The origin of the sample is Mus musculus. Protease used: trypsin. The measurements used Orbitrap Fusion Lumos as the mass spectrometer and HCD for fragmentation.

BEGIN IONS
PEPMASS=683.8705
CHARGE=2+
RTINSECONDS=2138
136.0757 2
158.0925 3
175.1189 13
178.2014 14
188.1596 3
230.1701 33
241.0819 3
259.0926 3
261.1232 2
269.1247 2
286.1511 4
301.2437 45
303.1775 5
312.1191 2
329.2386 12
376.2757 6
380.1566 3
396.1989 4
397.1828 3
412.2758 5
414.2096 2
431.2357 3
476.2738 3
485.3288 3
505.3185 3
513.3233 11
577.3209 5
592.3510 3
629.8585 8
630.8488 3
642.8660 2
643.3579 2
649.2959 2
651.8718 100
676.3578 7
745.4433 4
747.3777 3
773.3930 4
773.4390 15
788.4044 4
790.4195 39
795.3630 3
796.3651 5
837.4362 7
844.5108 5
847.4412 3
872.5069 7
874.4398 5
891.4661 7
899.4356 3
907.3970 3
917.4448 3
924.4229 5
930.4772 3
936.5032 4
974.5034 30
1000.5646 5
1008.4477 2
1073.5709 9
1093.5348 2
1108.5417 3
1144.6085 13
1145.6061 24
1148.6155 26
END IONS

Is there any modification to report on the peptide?
Yes, this peptide has a TMT 6/10/11-plex tag on the N-terminus and oxidation on M2.

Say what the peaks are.
175.1189 = y1 | 303.1775 = y2 | 431.2357 = y3 | 790.4195 = y6 | 891.4661 = y7 | 329.2386 = b1 | 476.2738 = b2 | 577.3209 = b3 | 837.4362 = b5 | 936.5032 = b6 | 158.0925 = y1-NH3 | 286.1511 = y2-NH3 | 414.2096 = y3-NH3 | 773.3930 = y6-NH3 | 874.4398 = y7-NH3 | 974.5034 = y8-CH4SO | 412.2758 = b2-CH4SO | 513.3233 = b3-CH4SO | 773.4390 = b5-CH4SO | 872.5069 = b6-CH4SO | 1000.5646 = b7-CH4SO | 301.2437 = a1 | 651.8718 = prec-CH4SO++ | 136.0757 = Imm-Y | 230.1701 = cleaved tag

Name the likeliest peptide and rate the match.
1) [TMT6plex]-VM[Oxidation]TPYVQQR, probability 99%